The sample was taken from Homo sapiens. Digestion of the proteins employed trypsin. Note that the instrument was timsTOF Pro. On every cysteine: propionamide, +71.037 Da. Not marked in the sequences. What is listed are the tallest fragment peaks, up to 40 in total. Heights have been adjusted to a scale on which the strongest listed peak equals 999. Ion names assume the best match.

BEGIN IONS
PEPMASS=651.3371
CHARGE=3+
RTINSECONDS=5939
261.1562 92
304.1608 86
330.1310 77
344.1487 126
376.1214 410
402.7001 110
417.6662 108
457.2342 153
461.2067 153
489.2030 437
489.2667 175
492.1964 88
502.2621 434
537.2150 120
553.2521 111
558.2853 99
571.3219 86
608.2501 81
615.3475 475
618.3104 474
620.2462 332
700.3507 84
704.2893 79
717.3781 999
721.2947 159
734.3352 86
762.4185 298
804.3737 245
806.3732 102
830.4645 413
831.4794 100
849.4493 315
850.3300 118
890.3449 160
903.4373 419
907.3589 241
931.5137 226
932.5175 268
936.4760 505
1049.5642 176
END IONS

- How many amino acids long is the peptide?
  18 residues in total.

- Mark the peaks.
  y2 304.1608
y4 502.2621
b5 537.2150
y5 615.3475
y6 762.4185
b8 804.3737
y7 849.4493
b9 903.4373
y8 936.4760
y9 1049.5642

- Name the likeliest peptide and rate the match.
  FGASCPVAVLSSFLTPER
Est. probability: 99%
Other candidates: none close

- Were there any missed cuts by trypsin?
  No missed cleavages.

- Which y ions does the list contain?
  y2, y4, y5, y6, y7, y8 and y9.

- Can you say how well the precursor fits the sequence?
  The error is +1.1 ppm relative to the theoretical m/z of 651.3364.